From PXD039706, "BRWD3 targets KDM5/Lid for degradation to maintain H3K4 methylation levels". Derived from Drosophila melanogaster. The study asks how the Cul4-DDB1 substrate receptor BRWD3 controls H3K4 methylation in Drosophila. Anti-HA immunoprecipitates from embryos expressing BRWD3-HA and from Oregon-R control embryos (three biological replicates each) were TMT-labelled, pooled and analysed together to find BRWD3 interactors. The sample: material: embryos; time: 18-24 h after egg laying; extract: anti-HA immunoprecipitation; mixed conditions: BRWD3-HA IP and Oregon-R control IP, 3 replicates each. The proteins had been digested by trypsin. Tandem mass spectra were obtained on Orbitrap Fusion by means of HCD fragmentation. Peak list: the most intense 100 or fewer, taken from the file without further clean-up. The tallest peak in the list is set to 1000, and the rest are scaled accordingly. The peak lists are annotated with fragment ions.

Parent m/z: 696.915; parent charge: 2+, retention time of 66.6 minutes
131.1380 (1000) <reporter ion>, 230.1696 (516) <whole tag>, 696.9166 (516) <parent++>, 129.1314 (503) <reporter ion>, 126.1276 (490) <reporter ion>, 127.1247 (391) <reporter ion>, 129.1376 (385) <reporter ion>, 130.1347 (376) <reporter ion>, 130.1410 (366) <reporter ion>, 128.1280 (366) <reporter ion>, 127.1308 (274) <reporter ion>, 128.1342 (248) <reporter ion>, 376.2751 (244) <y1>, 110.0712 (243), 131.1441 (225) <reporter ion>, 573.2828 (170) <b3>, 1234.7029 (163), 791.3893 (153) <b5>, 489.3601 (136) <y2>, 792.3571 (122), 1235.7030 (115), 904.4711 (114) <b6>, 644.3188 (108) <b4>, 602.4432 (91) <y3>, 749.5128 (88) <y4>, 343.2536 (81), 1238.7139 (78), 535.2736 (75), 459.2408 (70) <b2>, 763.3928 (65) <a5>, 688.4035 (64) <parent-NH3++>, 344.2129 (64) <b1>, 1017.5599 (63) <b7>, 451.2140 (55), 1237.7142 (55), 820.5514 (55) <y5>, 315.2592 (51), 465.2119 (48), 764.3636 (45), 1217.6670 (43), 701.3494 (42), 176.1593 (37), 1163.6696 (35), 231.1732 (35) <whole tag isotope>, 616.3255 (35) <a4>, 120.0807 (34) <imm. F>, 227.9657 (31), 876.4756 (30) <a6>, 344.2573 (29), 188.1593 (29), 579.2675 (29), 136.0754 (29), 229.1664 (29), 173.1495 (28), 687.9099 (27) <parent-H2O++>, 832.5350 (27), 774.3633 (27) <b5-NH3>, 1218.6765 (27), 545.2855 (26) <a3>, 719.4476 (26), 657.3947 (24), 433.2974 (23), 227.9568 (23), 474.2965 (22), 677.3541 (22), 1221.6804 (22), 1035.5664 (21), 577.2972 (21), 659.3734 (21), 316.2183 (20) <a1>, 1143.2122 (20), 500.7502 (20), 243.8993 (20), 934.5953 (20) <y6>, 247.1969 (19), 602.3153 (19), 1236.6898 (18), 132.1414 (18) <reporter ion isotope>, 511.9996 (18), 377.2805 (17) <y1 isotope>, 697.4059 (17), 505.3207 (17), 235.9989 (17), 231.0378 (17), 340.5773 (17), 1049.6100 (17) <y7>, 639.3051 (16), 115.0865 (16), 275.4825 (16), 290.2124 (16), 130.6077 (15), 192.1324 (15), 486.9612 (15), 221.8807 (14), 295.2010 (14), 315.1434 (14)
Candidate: [+229.1629]-NN[+0.9840]NAFLLK[+229.1629] [0.99]
Mods: a TMT 6/10/11-plex tag on the N-terminus, deamidation on N2 and a TMT 6/10/11-plex tag on K8 | Chemical formula: C58[13C]8H107N13[15N]2O17 | Theoretical neutral mass: 1391.8178 Da | Matched intensity: 78% | Cleavages seen: 7 of 7 | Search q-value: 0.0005 | Order not fixed by the main ion series: none